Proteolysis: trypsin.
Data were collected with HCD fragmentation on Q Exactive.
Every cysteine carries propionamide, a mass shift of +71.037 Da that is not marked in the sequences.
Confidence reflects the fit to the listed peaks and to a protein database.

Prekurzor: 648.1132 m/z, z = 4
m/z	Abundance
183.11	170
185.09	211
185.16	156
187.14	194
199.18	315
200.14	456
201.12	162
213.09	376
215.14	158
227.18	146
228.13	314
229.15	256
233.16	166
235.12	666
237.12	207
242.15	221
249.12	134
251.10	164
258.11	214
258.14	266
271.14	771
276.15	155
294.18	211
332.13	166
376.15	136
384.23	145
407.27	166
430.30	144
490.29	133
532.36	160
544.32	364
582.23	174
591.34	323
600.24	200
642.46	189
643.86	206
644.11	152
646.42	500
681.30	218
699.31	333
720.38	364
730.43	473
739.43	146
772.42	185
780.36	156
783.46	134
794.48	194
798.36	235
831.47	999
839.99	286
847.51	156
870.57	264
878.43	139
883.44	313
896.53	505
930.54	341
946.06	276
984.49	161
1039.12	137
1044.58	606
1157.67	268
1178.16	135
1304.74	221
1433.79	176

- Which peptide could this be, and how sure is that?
  HPDYSVVLLLRLAKTYETTLEK 99%

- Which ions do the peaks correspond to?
  185.09 is internal PD-CO | 187.14 is internal TL-CO | 199.18 is internal LL-CO | 200.14 is internal AK | 213.09 is internal PD | 215.14 is internal TL | 227.18 is internal LL | 235.12 is b2 | 251.10 is internal YS | 258.14 is y2-H2O | 276.15 is y2 | 332.13 is b3-H2O | 376.15 is internal PDY | 490.29 is y4 | 582.23 is b5-H2O | 591.34 is y5 | 600.24 is b5 | 643.86 is precursor-NH3⁴⁺ | 644.11 is precursor-NH3⁴⁺+i | 681.30 is b6-H2O | 699.31 is b6 | 720.38 is y6 | 730.43 is b13-H2O²⁺ | 739.43 is b13²⁺ | 780.36 is b7-H2O | 783.46 is y13²⁺ | 794.48 is b14-H2O²⁺ | 831.47 is y14-NH3²⁺ | 839.99 is y14²⁺ | 883.44 is y7 | 896.53 is y15²⁺ | 946.06 is y16²⁺ | 984.49 is y8 | 1039.12 is y18²⁺ | 1178.16 is y20²⁺
Probable second peptide in the scan: GVNLQEFLNVTSVHLFK [z=3] - 271.14 is b3 | 294.18 is y2 | 384.23 is b4 | 407.27 is y3 | 544.32 is y4 | 930.54 is y8 | 1044.58 is y9 | 1157.67 is y10 | 1304.74 is y11 | 1433.79 is y12